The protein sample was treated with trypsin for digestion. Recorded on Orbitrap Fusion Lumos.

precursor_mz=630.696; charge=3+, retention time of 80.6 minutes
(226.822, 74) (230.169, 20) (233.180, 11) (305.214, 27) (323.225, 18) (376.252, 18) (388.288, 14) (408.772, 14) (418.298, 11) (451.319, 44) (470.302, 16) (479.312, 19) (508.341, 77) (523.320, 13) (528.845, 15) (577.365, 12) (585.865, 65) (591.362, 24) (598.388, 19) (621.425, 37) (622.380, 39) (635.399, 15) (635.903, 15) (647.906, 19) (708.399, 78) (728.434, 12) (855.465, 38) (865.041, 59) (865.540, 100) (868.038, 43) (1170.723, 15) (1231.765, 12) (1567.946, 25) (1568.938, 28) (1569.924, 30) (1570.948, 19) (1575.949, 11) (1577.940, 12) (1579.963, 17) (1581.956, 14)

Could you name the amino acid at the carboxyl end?
K = lysine.

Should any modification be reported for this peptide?
Yes. Present: a TMTpro tag on the N-terminus and a TMTpro tag on K12.

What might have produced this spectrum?
[+304.2071]-AFGQFVNSLNGK[+304.2071]
Chance of being right: 99%

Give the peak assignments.
305.214 -> whole tag; 376.252 -> b1; 451.319 -> y1; 508.341 -> y2; 523.320 -> b2; 622.380 -> y3; 708.399 -> b4; 855.465 -> b5

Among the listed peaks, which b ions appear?
b1, b2, b4 and b5.

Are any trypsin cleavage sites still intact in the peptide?
None.